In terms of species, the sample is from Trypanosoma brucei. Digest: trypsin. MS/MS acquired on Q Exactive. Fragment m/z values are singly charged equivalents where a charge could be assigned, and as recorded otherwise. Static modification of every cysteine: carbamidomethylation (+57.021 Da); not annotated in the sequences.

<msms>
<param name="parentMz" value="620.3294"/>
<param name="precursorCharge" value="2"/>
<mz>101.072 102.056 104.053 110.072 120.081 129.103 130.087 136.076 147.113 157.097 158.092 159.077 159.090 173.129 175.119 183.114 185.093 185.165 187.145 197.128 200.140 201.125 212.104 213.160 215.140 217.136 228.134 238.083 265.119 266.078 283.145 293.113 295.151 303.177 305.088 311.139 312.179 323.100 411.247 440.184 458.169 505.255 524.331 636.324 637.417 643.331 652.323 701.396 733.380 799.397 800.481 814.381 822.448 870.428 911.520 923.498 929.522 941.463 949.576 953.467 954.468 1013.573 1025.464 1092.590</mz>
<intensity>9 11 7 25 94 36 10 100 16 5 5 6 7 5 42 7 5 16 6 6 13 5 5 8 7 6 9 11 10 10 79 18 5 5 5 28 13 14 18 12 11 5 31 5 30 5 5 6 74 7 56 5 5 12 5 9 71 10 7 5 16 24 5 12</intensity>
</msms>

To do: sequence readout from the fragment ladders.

Precursor record: m/z 620.3294 | charge 2+ | neutral mass 1238.644 Da.

Here is the y series, read from the C-terminus and starting from water plus a proton (19.018):
y1 175.119: +156.101 = R
y2 312.179: +137.060 = H
y3 411.247: +99.068 = V
y4 524.331: +113.084 = L/I
y5 637.417: +113.086 = L/I
y6 800.481: +163.064 = Y
y7 929.522: +129.041 = E
y8 1092.590: +163.068 = Y
Last y ion to MH+: 147.06 = F

We read the b series from the N-terminus, starting from a proton (1.007):
b2 311.139: +310.132 = perhaps F + Y (order unknown)
b3 440.184: +129.045 = E

For the matched peptide, FYEYLLVHR, the calculated mass is 1238.645 Da. The masses do not tell L from I, so that choice is not read from the ladders.

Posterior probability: 99%
Annotation: y1 +R at 175.119 | y2 +H at 312.179 | y3 +V at 411.247 | y4 +L at 524.331 | y5 +L at 637.417 | y6 +Y at 800.481 | y7 +E at 929.522 | y8 +Y at 1092.590 | b2 +FY at 311.139 | b3 +E at 440.184 | y1-17 at 158.092 | y2-17 at 295.151 | y7-18 at 911.520 | a2 at 283.145 | internal LV-28 at 185.165 | internal LV at 213.160 | internal YE-28 at 265.119 | internal YE at 293.113 | imm. E at 102.056 | imm. H at 110.072 | imm. F at 120.081 | imm. Y at 136.076